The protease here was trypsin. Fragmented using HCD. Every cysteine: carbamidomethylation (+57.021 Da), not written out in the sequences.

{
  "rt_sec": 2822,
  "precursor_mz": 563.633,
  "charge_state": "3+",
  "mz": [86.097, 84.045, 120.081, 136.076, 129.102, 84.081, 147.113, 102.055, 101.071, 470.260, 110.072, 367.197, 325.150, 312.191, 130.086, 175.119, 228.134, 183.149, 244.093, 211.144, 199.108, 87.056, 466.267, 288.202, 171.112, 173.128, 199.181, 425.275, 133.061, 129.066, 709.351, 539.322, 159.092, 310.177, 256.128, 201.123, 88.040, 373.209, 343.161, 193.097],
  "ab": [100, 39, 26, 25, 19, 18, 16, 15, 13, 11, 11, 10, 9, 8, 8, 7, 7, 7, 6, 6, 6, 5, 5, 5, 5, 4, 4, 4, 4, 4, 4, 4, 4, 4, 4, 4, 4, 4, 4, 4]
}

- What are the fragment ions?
  imm(L/I) (86.10); imm(E-H2O) (84.05); imm(Y) (136.08); y1-H2O+ (129.10); imm(K-NH3) (84.08); y1+ (147.11); imm(E) (102.06); imm(Q) (101.07); y3+ (367.20); b3+ (312.19); y1-NH3+ (130.09); int(LN) (228.13); int(PI-CO) (183.15); int(DQ) (244.09); int(PI) (211.14); b2+ (199.11); imm(N) (87.06); y4+ (466.27); a2+ (171.11); b4+ (425.28); y6+ (709.35); b5+ (539.32); y2+ (310.18); imm(D) (88.04); int(DQV) (343.16)

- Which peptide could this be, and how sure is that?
  TPILNAQELDQVGYK (very strong, 99%)

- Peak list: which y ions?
  y1, y2, y3, y4 and y6.

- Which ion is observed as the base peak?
  At m/z 86.097 the ion is imm(L/I), which denotes the immonium ion of leucine or isoleucine.

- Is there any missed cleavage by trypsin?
  None present.